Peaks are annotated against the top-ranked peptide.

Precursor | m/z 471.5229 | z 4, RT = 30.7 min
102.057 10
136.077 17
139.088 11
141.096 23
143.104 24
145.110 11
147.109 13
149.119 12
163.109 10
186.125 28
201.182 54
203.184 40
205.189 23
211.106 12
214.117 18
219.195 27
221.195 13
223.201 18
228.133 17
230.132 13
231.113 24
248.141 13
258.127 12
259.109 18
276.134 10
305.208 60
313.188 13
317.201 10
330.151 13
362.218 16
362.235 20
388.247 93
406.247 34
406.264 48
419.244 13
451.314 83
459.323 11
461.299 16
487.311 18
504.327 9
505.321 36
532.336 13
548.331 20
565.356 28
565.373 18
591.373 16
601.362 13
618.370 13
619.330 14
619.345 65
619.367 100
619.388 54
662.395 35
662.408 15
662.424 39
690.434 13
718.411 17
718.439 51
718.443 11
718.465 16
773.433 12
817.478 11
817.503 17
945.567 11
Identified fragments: 305.208 whole tag; 451.314 y1; 487.311 b2-H2O; 505.321 b2; 548.331 y2-NH3; 565.356 y2; 591.373 a3; 601.362 b3-H2O; 619.367 b3; 662.408 y3; 718.439 b4; 773.433 y4-H2O; 817.503 b5; 945.567 b6
Shortlist: {"(itraq8)-TVNVVQFEPNK(itraq8)": "very strong"}
Chemical formula: C71[13C]14H139N21[15N]2O24 | Precursor mass error: -7.9 ppm | Intensity explained: 31% | Cleavages seen: 8 of 10 | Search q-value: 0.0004 | Order taken from the database: T1-V2, F7-E8

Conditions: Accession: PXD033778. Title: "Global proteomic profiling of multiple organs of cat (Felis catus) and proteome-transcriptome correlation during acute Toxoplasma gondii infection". The sample comes from Felis catus. Recorded for this sample: time: 7 days post-infection. Cleaved with trypsin. Note that the instrument was TripleTOF 5600.